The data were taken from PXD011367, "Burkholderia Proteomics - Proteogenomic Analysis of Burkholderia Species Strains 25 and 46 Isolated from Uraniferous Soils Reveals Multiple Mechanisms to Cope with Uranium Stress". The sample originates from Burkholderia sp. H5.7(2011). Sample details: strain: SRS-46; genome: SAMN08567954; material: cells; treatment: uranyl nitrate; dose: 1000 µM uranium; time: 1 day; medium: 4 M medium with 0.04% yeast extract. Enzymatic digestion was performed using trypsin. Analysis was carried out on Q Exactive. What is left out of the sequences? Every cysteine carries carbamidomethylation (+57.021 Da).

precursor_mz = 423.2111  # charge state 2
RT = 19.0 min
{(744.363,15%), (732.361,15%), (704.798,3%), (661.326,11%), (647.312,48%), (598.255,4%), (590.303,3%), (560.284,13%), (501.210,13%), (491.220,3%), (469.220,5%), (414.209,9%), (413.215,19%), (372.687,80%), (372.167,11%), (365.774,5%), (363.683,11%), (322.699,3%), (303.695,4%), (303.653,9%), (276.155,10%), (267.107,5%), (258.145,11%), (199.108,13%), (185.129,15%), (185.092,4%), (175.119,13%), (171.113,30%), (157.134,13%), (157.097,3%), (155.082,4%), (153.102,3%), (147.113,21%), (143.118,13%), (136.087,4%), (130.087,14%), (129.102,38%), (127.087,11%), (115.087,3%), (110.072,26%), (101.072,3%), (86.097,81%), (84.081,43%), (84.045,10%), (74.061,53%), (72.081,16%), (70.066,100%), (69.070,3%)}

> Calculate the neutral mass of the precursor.
It comes to 844.408 Da, via (m/z − 1.00728) × 2.

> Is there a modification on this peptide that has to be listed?
No, nothing to report.

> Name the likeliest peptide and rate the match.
{"TPSFHEK": "99%"}

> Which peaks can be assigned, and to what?
147.113: y1 +K, 276.155: y2 +E, 413.215: y3 +H, 560.284: y4 +F, 647.312: y5 +S, 744.363: y6 +P, 372.687: y6^2, 199.108: b2 +TP, 129.102: y1-H2O, 130.087: y1-NH3, 363.683: y6-H2O^2, 74.061: a1, 171.113: a2, 258.145: a3, 414.209: precursor-H2O^2, 157.097: int(PS-CO), 185.092: int(PS), 267.107: int(HE), 372.167: int(SFH), 469.220: int(PSFH), 501.210: int(SFHE), 70.066: imm P, 84.045: imm E-H2O, 84.081: imm K-NH3, 110.072: imm H